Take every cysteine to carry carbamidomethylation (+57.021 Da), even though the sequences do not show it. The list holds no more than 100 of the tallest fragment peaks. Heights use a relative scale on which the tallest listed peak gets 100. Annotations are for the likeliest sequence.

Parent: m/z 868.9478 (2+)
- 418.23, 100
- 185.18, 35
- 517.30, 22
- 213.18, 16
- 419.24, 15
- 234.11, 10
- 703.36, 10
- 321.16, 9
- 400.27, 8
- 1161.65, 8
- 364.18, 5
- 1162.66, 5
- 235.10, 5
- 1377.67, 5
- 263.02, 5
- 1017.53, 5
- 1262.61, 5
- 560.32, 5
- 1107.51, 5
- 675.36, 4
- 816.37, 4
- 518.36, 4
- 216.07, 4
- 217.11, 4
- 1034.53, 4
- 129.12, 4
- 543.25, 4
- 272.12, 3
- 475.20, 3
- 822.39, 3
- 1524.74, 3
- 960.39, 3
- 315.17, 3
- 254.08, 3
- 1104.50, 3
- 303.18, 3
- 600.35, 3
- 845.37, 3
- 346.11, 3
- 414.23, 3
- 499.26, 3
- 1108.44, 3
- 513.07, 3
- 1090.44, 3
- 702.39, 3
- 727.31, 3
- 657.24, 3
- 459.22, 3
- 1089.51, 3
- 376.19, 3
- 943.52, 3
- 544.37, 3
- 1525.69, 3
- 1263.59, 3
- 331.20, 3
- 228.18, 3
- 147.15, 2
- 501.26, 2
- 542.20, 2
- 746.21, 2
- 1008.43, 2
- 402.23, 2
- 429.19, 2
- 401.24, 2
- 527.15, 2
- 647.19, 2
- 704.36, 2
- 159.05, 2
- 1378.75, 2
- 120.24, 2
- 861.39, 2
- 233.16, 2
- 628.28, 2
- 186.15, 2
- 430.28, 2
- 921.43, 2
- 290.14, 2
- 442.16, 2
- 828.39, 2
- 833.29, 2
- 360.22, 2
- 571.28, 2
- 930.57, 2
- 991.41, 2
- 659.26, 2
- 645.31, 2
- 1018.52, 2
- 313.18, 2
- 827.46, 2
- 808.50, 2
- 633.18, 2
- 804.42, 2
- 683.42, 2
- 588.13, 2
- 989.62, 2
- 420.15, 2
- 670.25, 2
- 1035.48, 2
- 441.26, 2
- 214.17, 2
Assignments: 147.15 is y_1 +K, 234.11 is y_2 +S, 321.16 is y_3 +S, 418.23 is y_4 +P, 517.30 is y_5 +V, 703.36 is y_6 +W, 816.37 is y_7 +L, 930.57 is y_8 +N, 1104.50 is y_10 +SS, 1161.65 is y_11 +G, 1262.61 is y_12 +T, 1377.67 is y_13 +D, 1524.74 is y_14 +F, 213.18 is b_2 +VI, 360.22 is b_3 +F, 475.20 is b_4 +D, 921.43 is b_9, 1034.53 is b_10 +L, 129.12 is y_1-H2O, 216.07 is y_2-H2O, 303.18 is y_3-H2O, 400.27 is y_4-H2O, 499.26 is y_5-H2O, 702.39 is b_7-H2O, 185.18 is a_2, 159.05 is W immonium, 419.24 is y_4 13C, 518.36 is y_5 13C, 704.36 is y_6 13C, 1035.48 is b_10 13C, 1162.66 is y_11 13C, 1263.59 is y_12 13C, 1378.75 is y_13 13C, 1525.69 is y_14 13C
Leading candidate: VIFDTGSSNLWVPSSK
Match probability: 99%
Molecular formula: C79H121N19O25
Calculated monoisotopic mass: 1735.8781 Da
Error: +1.7 ppm
Explained intensity: 63%
Backbone bonds with an ion: 13 of 15
Neutral mass: 1735.881 Da

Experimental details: The sample under study is from Solanum lycopersicum. Experimental condition: strain: Micro-Tom; material: fruit plastoglobules. Enzyme: trypsin. The mass spectrometer was Orbitrap Exploris 480. Fragments were measured at unit resolution, so match them within 0.5 m/z.